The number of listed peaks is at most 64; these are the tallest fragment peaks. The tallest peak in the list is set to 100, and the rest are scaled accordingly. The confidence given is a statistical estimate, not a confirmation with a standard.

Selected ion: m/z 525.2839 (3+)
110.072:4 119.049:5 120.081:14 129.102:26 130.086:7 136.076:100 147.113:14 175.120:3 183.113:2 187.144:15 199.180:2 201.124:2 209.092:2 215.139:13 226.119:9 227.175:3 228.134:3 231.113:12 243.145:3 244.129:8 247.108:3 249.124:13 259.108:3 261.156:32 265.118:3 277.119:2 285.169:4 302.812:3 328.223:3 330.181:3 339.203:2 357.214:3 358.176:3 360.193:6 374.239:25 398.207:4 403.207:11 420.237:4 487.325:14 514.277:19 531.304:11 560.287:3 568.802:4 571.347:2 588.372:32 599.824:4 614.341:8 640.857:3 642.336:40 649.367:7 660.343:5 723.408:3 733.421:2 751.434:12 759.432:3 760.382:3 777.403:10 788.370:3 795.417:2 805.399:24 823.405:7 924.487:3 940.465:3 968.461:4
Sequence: EFVRQYYTLLNK
ID confidence: almost certain
PTMs: none
Elemental formula: C74H112N18O20
Calculated mass: 1572.8300 Da
Error: -0.1 ppm
Intensity explained: 82%
Taxon: Mus musculus
Interpreted peaks: 147.113 [y(1)], 261.156 [y(2)], 374.239 [y(3)], 487.325 [y(4)], 588.372 [y(5)], 751.434 [y(6)], 649.367 [y(10) 2+], 277.119 [b(2)], 660.343 [b(5)], 823.405 [b(6)], 129.102 [y(1)-H2O], 130.086 [y(1)-NH3], 243.145 [y(2)-H2O], 244.129 [y(2)-NH3], 357.214 [y(3)-NH3], 571.347 [y(5)-NH3], 733.421 [y(6)-H2O], 640.857 [y(10)-NH3 2+], 259.108 [b(2)-H2O], 358.176 [b(3)-H2O], 514.277 [b(4)-H2O], 642.336 [b(5)-H2O], 805.399 [b(6)-H2O], 403.207 [b(6)-H2O 2+], 968.461 [b(7)-H2O], 249.124 [a(2)], 795.417 [a(6)], 187.144 [internal TL-CO], 199.180 [internal LL-CO], 215.139 [internal TL], 227.175 [internal LL], 228.134 [internal LN], 247.108 [internal YT-H2O], 265.118 [internal YT], 285.169 [internal RQ], 328.223 [internal TLL], 531.304 [internal FVRQ], 120.081 [immonium F], 136.076 [immonium Y]

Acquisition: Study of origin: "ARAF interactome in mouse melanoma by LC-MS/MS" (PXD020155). The specimen is from Mus musculus. Sample details: strain: NRAS-mutated mouse melanoma cells; material: cultured melanoma cells; medium: HAM F-12 with 10% fetal bovine serum; extract: anti-ARAF immunoprecipitation, on-bead tryptic digest. Proteins were proteolysed with trypsin. The measurements used Q Exactive HF-X as the mass spectrometer and HCD for fragmentation.